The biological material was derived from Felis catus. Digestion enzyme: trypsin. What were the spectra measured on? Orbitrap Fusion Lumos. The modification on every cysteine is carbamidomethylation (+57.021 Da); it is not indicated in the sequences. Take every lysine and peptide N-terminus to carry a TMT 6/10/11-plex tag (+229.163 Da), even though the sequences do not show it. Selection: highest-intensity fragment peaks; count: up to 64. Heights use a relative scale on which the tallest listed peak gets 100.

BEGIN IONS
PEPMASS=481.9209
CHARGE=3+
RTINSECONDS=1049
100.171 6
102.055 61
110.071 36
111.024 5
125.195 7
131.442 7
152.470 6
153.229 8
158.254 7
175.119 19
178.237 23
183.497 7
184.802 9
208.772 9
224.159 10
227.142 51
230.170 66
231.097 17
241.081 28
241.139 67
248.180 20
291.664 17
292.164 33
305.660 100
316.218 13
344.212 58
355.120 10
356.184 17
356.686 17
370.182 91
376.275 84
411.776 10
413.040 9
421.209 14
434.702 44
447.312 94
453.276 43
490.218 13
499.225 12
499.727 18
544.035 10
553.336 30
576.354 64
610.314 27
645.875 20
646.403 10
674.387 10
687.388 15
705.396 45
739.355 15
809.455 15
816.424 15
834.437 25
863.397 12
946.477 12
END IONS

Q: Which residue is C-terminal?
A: Lysine, symbol K.

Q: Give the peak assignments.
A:
376.28 → y1 +K
447.31 → y2 +A
224.16 → y2^2+
576.35 → y3 +E
705.40 → y4 +E
834.44 → y5 +E
344.21 → b1 +N
241.14 → b2^2+ +H
610.31 → b3 +E
305.66 → b3^2+
739.36 → b4 +E
370.18 → b4^2+
434.70 → b5^2+ +E
499.23 → b6^2+ +E
687.39 → y4-H2O
816.42 → y5-H2O
490.22 → b6-H2O^2+
316.22 → a1
453.28 → a2
102.06 → imm(E)
110.07 → imm(H)
230.17 → intact tag

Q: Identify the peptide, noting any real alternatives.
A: NHEEEEAK
Posterior probability: 0.99

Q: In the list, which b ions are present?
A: b1, b2, b3, b4, b5 and b6.

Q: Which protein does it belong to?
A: Proteasome subunit alpha type (PSMA4, A0ABI7XGJ2), residues 239 to 246.